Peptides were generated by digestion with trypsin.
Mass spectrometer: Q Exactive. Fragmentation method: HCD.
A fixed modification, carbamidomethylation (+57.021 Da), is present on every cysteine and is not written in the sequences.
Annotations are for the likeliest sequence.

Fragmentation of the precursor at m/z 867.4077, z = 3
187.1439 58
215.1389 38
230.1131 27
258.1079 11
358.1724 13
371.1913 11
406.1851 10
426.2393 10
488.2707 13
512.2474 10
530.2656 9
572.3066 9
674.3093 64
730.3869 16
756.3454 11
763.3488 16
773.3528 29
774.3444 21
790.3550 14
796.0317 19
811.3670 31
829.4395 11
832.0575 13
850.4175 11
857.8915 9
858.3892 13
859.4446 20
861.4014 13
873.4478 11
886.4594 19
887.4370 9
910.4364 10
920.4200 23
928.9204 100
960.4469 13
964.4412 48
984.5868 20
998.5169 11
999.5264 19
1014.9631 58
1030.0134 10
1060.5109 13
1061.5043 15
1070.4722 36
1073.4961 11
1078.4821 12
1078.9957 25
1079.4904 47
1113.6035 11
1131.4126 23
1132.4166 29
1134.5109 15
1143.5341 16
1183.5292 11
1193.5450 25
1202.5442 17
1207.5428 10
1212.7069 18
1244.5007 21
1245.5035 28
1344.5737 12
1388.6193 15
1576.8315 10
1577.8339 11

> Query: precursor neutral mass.
Mass (neutral) 2599.201 Da, computed as (m/z − 1.00728) × 3.

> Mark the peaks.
{"y6": 674.3093, "y7 +H": 811.3670, "y7^2": 406.1851, "y8 +V": 910.4364, "y9 +Y": 1073.4961, "y10 +E": 1202.5442, "y11 +W": 1388.6193, "y12^2 +H": 763.3488, "y15^2 +PYA": 928.9204, "y16^2 +A": 964.4412, "y17^2 +T": 1014.9631, "y18^2 +Q": 1078.9957, "y20^2 +TQ": 1193.5450, "y20^3": 796.0317, "b2 +TL": 215.1389, "b5 +TQQ": 572.3066, "y13-NH3^2": 790.3550, "y18-NH3^2": 1070.4722, "y19-NH3^2": 1134.5109, "b4-H2O": 426.2393, "a2": 187.1439, "precursor-H2O^3": 861.4014, "internal-TQ": 230.1131, "internal-TQQ": 358.1724, "y18^2 isotope": 1079.4904}

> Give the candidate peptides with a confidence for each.
TLTQQTAPYAHWEYVHPETGDR
Confidence in the match: 99%